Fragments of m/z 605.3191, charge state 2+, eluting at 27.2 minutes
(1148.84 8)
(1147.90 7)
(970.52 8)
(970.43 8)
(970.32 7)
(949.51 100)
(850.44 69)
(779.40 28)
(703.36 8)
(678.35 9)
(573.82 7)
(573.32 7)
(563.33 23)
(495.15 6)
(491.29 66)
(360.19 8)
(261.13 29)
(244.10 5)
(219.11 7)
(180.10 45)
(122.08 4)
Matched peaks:
  563.33 y4
  678.35 y5 +D
  779.40 y6 +T
  850.44 y7 +A
  949.51 y8 +V
  261.13 b2 +IM[+15.9949]
  360.19 b3 +V
  573.32 p-CH4SO^2
  573.82 p-CH4SO^2 isotope
Candidate: IM[+15.9949]VATDIFQR
Match confidence: secure
Runners-up: n/a
PTMs: oxidation on M2
Chemical formula: C53H88N14O16S
Monoisotopic mass: 1208.6223 Da
Precursor error: +1.1 ppm
Share of listed intensity explained: 61%
Protein match: DEAD-box helicase (SS50377_14210, V6LXV3)

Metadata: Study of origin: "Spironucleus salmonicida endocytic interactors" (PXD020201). Sample: Spironucleus salmonicida. Experimental condition: extract: native anti-HA co-immunoprecipitation eluate. Protease used: trypsin. The mass spectrometer used for acquisition was Orbitrap Fusion Lumos.